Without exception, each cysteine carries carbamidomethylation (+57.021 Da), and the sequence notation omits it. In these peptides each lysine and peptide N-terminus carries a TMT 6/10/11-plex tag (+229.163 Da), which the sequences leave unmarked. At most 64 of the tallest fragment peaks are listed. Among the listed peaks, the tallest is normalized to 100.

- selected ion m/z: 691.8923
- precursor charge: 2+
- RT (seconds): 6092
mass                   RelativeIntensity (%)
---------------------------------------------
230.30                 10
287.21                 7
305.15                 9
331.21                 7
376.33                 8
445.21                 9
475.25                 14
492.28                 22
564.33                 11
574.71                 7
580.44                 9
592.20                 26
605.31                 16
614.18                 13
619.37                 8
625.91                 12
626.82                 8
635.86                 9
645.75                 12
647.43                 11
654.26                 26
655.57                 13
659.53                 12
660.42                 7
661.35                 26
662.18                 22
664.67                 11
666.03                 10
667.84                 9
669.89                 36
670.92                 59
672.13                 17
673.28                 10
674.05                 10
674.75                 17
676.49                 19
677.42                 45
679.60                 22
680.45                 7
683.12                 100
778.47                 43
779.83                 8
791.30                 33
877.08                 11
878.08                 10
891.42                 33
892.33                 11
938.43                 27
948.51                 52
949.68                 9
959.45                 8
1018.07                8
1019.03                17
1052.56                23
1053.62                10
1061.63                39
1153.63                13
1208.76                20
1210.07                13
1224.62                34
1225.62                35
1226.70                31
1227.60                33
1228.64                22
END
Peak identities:
ion	m/z
y4	492.28
y5	605.31
y6	791.30
y7	938.43
y8	1052.56
b1	331.21
b2	445.21
b3	592.20
b4	778.47
b5	891.42
b6	948.51
b7	1061.63
b8	1208.76
y2-NH3	305.15
y4-NH3	475.25
a3	564.33
parent-H2O^2	683.12
b5+i	892.33
b6+i	949.68
y8+i	1053.62
Putative peptide: TNFWIGLFR
Confidence: 0.99
Also possible: none
PTMs: only the fixed ones; Precursor mass error: -0.6 ppm; Backbone bonds with an ion: 8 of 8; Species: Homo sapiens; Precursor neutral mass: 1381.770 Da

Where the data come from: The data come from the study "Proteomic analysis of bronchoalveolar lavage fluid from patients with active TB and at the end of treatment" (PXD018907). Sample: Homo sapiens. Conditions of this sample: material: bronchoalveolar lavage fluid supernatant; mixed groups: active TB pretreatment and end of treatment in one TMT set; extract: albumin and IgG depleted, C18 StageTip fractionated peptides; fraction: fraction 9. Proteins were cut into peptides with trypsin. How were the spectra acquired? On Orbitrap Fusion Lumos, using CID. Fragments were measured at unit resolution, so match them within 0.5 m/z.